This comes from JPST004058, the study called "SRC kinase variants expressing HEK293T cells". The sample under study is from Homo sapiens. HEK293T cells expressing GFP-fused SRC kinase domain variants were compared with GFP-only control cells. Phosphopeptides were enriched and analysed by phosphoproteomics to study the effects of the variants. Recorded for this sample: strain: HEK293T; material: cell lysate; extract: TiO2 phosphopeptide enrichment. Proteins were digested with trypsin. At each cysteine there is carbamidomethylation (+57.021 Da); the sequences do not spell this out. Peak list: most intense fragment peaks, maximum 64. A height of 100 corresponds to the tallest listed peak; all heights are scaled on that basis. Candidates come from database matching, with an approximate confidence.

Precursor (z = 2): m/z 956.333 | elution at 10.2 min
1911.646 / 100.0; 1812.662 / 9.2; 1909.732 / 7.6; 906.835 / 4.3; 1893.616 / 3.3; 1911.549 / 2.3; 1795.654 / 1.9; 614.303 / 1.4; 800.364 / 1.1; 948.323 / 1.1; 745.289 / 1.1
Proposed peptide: Y(+79.97)VDEENS(+79.97)DGETSNHR (prob. 0.60); alternatively anything else (prob. 0.40)
Interpreted peaks: y(5) (614.303), y(7) (800.364), p (1911.646)